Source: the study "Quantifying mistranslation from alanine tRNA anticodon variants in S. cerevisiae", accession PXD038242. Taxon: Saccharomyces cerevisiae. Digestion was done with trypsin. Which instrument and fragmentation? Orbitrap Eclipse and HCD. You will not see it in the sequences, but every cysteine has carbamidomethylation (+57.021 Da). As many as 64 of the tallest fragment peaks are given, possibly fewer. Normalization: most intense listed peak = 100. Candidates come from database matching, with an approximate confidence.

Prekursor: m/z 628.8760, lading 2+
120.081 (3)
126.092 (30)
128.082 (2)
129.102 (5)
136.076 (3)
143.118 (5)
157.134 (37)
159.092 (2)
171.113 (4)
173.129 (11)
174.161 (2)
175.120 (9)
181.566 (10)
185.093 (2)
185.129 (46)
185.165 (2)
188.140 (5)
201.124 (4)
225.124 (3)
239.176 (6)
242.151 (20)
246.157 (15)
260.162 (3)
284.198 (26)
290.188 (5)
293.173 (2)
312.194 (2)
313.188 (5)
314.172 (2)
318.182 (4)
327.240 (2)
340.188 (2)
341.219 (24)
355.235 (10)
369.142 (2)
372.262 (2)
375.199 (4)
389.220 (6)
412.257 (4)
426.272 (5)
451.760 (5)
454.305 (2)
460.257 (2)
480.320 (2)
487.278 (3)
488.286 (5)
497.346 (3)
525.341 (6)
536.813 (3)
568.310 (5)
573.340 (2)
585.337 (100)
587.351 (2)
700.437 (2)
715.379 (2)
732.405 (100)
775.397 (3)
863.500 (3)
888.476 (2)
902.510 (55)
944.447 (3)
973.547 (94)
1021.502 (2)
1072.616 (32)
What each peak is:
y1+: 175.120
y2+: 246.157
y3+: 375.199
y4+: 488.286
y5+: 585.337
y5++: 293.173
y6+: 732.405
y7+: 902.510
y7++: 451.760
y8+: 973.547
y8++: 487.278
y9+: 1072.616
y9++: 536.813
b2+: 185.129
b3+: 284.198
b4+: 355.235
b5+: 525.341
y5-NH3+: 568.310
y6-NH3+: 715.379
a2+: 157.134
a4+: 327.240
a5+: 497.346
internal VA: 171.113
internal AK[Acetyl]: 242.151
internal K[Acetyl]F-CO: 290.188
internal IEA: 314.172
internal K[Acetyl]F: 318.182
internal PIE: 340.188
internal VAK[Acetyl]: 341.219
internal AK[Acetyl]F: 389.220
internal LVAK[Acetyl]: 454.305
imm(F): 120.081
imm(K(ac)-NH3): 126.092
imm(K(ac)): 143.118
Leading candidate: ALVAK[Acetyl]FPIEAR
Probability: 0.99
Modified residues: acetylation on K5
Chemical formula: C59H97N15O15
Monoisotopic mass: 1255.7289 Da
Mass error: +6.8 ppm
Share of listed intensity explained: 87%
Cleavages seen: 9 of 10
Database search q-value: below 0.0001
Taxon: Saccharomyces cerevisiae
Observed mass: 1255.737 Da
Residues the ladder does not order: A1-L2